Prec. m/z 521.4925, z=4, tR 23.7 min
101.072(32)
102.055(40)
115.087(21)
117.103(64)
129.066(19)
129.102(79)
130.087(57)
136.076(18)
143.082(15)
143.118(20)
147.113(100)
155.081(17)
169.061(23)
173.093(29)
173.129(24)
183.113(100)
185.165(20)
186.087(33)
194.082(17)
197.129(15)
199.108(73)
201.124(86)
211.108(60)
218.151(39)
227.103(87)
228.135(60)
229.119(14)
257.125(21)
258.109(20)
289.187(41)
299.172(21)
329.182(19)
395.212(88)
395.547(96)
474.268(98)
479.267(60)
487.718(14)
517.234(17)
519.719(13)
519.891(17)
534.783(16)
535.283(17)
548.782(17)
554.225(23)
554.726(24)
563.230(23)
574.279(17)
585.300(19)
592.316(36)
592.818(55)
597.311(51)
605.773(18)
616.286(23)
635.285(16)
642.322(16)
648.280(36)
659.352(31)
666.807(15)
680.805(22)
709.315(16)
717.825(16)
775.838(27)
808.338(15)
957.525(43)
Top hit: VQAAVGPM(ox)TESLGEGQGQAAK with a potassium ion in place of a proton (+37.956 Da) (unlocalised)
How sure: outside chance
Could also be: nothing close
Ion assignments: {"imm. Q": 101.072, "imm. E": 102.055, "y1-H2O": 129.102, "y1-NH3": 130.087, "y1": 147.113, "y2-NH3": 201.124, "b2-NH3": 211.108, "y2": 218.151, "b2": 228.135, "GQA internal": 257.125, "y3": 289.187, "b3": 299.172, "y5": 474.268, "p-NH3⁴⁺": 517.234, "y6-NH3": 585.300, "y7-NH3": 642.322, "y7": 659.352}

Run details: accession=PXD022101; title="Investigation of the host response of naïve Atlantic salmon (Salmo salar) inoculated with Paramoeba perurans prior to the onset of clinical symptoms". This one is from Salmo salar. Sample conditions: material: blood serum. The protein sample was treated with trypsin for digestion. Mass spectrometer Q Exactive, fragmentation HCD.